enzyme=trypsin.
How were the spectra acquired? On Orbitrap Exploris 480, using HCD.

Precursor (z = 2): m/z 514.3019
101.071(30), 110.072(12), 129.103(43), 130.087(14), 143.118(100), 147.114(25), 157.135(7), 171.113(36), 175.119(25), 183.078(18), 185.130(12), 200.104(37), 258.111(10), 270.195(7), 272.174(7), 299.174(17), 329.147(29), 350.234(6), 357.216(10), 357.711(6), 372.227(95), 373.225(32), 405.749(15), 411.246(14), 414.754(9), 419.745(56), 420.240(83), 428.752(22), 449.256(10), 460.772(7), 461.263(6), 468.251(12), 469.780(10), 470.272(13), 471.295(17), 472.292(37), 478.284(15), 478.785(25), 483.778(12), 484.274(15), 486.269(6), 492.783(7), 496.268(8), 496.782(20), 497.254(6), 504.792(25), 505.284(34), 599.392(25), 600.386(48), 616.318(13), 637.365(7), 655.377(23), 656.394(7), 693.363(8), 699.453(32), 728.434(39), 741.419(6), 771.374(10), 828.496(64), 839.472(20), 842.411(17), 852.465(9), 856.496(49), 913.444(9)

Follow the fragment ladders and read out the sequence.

Taking the precursor at m/z 514.3019 with its charge of 2+, we get a neutral mass of 1026.589 Da.

y series read C-terminus first; origin at water plus a proton (19.018):
y1 175.119: +156.101 = R
y2 272.174: +97.055 = P
y3 373.225: +101.051 = T
y4 472.292: +99.067 = V
y5 600.386: +128.094 = K
y6 699.453: +99.067 = V
y7 828.496: +129.043 = E
Step from the final y ion to the whole peptide (MH+): 199.10 = a gap that could be A + Q

Stepping through the b ions from the N-terminus, beginning from a proton (1.007):
b2 200.104: +199.097 = a gap that could be A + Q
b3 329.147: +129.043 = E
b(n) 655.377: +326.230 = a gap that this step does not resolve
Gap from the last b ion to MH+ - H2O: 354.21 = a gap that this step does not resolve

Result: <199.097>EVKVTPR, incomplete where a mass is shown.

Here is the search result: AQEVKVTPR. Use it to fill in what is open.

The gap of 199.097 is AQ, calculated 199.096.
Calculated mass 1026.582 Da; observed 1026.589 Da.

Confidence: 0.99
Peak labels:
101.071,imm Q
175.119,y1
183.078,b2-NH3
200.104,b2
272.174,y2
329.147,b3
350.234,y6²⁺
357.216,int. EVK
373.225,y3
405.749,y7-H2O²⁺
414.754,y7²⁺
469.780,y8-H2O²⁺
470.272,y8-NH3²⁺
472.292,y4
478.785,y8²⁺
505.284,parent-H2O²⁺
600.386,y5
637.365,b6-H2O
655.377,b6
699.453,y6
828.496,y7